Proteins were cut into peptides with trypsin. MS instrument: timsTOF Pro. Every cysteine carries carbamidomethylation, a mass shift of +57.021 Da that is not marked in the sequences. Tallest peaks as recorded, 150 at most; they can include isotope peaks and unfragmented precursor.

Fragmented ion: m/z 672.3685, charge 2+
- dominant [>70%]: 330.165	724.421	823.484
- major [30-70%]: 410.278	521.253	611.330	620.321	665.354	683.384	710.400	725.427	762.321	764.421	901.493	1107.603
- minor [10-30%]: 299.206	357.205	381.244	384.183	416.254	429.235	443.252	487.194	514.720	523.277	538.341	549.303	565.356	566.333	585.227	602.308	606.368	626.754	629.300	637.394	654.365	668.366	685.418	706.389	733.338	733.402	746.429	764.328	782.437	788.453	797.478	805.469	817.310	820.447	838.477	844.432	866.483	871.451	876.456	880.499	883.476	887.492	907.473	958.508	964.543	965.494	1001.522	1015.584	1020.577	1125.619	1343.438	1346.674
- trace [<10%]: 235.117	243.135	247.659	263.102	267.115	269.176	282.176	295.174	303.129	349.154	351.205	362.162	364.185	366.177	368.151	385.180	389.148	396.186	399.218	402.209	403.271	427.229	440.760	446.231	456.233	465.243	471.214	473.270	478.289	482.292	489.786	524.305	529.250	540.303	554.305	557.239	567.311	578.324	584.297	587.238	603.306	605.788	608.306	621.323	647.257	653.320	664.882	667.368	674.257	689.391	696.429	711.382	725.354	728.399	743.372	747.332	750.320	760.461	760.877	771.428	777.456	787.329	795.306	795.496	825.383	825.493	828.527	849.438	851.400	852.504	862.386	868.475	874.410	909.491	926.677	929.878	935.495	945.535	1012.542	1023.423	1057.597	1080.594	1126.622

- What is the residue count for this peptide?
  The peptide is 14 residues long.

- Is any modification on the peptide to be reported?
  No reportable modification.

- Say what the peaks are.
  y6 at 521.253 | y7 +V at 620.321 | y8 +I at 733.402 | y10 +PA at 901.493 | b3 +SLE at 330.165 | b4 +L at 443.252 | b5 +P at 540.303 | b6 +A at 611.330 | b7 +I at 724.421 | b8 +V at 823.484 | b9 +G at 880.499 | b12 +TGS at 1125.619 | y5-H2O at 446.231 | y7-H2O at 602.308 | y10-H2O at 883.476 | b8-H2O at 805.469 | b11-H2O at 1020.577 | b12-H2O at 1107.603 | a7 at 696.429 | a8 at 795.496 | int. GTGS at 303.129 | int. PAIV at 381.244 | y7-H2O isotope at 603.306 | y7 isotope at 621.323 | b7 isotope at 725.427 | b12 isotope at 1126.622

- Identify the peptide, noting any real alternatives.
  #1 SLELPAIVGTGSVT - 0.99

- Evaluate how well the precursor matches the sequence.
  Error in ppm: -8.9 (calculated m/z 672.3745).

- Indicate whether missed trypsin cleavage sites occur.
  Zero missed sites.

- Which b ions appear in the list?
  b3, b4, b5, b6, b7, b8, b9 and b12.